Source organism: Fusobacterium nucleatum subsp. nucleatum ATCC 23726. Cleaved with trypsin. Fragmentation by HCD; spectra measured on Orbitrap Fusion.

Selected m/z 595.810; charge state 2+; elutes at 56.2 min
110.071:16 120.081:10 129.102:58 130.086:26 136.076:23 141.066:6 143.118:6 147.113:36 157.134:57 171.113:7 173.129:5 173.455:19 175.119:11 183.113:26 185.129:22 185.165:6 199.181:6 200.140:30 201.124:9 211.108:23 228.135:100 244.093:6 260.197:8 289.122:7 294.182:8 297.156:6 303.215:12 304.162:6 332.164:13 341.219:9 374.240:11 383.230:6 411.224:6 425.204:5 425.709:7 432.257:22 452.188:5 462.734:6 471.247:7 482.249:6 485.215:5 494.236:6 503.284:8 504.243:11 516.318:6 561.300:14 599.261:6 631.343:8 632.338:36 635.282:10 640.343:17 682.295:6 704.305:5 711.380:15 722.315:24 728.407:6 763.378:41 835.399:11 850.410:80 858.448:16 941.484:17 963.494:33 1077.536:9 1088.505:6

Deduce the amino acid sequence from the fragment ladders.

Precursor: m/z 595.810; charge: 2+; neutral mass: 1189.605 Da.

y ladder as read from the C-terminus, with water plus a proton (19.018) as the base:
y1 147.113: +128.095 = K
y2 303.215: +156.102 = R
y3 432.257: +129.042 = E
y4 561.300: +129.043 = E
y5 632.338: +71.038 = A
y6 763.378: +131.040 = M
y7 850.410: +87.032 = S
y8 963.494: +113.084 = L/I
y9 1077.536: +114.042 = N
Beyond the last y ion, up to the whole peptide (MH+): 113.08 = L/I

b series, N-terminal residue first, counted from a proton (1.007):
b2 228.135: +227.128 = a gap consistent with A + R, or L/I + N, or Q + V
b3 341.219: +113.084 = L/I

The peptide assignment is LNLSMAEERK, for which the calculated mass is 1189.613 Da. Telling L from I takes more than these masses.

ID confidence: 0.90
Labelled peaks:
129.102 y1-H2O
130.086 y1-NH3
147.113 y1
173.129 internal LS-CO
183.113 internal LS-H2O
200.140 a2
201.124 internal LS
211.108 b2-NH3
228.135 b2
303.215 y2
341.219 b3
411.224 b4-NH3
425.709 y7^2
432.257 y3
482.249 y8^2
561.300 y4
632.338 y5
763.378 y6
850.410 y7
963.494 y8
1077.536 y9
Probable co-eluting peptide: AIM(ox)FAHENIK, 2+, precursor 595.31. Ions: b2 185.129, y2 260.197, b3 332.164, y3 374.240, y4 503.284, y5 640.343, y6 711.380, y7 858.448